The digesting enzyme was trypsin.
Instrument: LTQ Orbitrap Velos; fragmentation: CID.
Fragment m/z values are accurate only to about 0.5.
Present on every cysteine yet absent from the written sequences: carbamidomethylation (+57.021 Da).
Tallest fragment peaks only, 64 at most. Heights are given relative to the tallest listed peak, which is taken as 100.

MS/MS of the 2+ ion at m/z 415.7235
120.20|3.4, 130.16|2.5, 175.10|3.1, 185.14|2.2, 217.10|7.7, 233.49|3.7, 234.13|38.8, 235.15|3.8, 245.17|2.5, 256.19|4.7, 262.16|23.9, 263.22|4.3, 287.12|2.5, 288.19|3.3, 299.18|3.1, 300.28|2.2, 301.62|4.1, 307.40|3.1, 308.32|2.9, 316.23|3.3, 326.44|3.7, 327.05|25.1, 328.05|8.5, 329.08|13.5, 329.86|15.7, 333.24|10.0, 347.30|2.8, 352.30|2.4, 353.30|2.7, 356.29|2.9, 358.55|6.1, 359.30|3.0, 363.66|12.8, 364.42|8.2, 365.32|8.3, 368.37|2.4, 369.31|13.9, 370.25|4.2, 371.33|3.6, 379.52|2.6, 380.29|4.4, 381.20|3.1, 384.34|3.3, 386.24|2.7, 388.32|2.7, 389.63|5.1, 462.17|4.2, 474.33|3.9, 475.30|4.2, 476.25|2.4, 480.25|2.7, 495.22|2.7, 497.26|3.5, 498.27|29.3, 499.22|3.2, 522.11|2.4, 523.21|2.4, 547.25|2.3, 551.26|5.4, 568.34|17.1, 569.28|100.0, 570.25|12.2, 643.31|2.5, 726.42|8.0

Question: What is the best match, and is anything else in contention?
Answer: NFAELAR(+10)
Match confidence: confident, 99%

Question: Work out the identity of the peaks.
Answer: 185.14 [y1] | 234.13 [a2] | 245.17 [b2-NH3] | 256.19 [y2] | 262.16 [b2] | 316.23 [b3-NH3] | 333.24 [b3] | 369.31 [y3] | 370.25 [y3 13C] | 462.17 [b4] | 498.27 [y4] | 499.22 [y4 13C] | 569.28 [y5] | 570.25 [y5 13C]